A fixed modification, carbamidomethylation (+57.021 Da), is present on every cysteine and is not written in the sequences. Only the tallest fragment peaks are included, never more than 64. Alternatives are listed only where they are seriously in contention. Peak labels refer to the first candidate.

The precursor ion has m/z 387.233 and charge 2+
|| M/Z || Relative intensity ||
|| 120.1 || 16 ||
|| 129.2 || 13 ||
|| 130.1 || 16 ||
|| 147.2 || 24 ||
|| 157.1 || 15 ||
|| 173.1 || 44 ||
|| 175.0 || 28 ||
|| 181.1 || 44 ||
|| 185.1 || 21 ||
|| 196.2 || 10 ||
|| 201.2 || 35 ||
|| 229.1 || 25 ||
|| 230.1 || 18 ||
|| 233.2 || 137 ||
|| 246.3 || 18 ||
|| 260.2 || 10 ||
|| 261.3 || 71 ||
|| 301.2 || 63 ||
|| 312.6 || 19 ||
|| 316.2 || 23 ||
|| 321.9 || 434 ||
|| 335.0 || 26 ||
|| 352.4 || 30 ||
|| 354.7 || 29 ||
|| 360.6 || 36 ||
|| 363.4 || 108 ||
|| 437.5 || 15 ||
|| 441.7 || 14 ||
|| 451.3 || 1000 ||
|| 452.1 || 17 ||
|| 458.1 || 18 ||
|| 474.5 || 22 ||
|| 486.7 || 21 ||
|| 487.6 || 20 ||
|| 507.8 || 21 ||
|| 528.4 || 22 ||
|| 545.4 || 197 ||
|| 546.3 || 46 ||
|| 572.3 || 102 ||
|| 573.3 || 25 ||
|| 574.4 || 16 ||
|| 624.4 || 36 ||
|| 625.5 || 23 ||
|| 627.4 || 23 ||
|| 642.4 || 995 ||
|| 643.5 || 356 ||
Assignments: y1 = 147.2, a2 = 201.2, b2 = 229.1, y2 = 246.3, b3 = 316.2, y6^2 = 321.9, y5 = 545.4, y5 iso1 = 546.3, y6-H2O = 624.4, b6 = 627.4, y6 = 642.4, y6 iso1 = 643.5
Ranked matches:
  MPSIVVK - 95%
Mods: none | Formula: C35H64N8O9S | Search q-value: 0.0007

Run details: The digest was prepared with trypsin. The measurements were made on LTQ Orbitrap Velos. Fragment tolerance: 0.5 m/z.